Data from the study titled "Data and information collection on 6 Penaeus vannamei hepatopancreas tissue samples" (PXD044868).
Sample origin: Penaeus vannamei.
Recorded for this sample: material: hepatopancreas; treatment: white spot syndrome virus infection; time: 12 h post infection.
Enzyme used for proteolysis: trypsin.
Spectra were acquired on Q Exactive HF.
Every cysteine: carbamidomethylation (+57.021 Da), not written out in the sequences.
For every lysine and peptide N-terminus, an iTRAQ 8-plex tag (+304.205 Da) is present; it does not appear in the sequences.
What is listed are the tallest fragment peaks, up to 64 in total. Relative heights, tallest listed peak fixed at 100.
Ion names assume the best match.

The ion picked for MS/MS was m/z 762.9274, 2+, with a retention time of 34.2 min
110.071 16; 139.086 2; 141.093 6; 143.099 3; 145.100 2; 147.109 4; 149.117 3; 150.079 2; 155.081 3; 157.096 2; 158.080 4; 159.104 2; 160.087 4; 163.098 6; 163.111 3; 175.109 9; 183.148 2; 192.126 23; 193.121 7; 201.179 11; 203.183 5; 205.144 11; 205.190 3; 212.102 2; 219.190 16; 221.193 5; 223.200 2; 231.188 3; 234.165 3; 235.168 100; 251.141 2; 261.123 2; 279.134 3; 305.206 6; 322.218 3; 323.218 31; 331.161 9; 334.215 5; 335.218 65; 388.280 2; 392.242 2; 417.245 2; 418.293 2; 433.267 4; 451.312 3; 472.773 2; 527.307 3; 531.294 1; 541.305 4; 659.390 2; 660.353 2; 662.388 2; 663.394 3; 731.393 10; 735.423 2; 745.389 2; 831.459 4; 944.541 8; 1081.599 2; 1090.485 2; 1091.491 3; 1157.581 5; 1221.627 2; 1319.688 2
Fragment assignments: {"y4+": 331.161, "b1+": 433.267, "b5+": 831.459, "b6+": 944.541, "b7+": 1081.599, "b7++": 541.305, "Imm-H": 110.071}
Suggested sequence: QVGQNLHIPGGT (tentative)
Precursor neutral mass: 1523.840 Da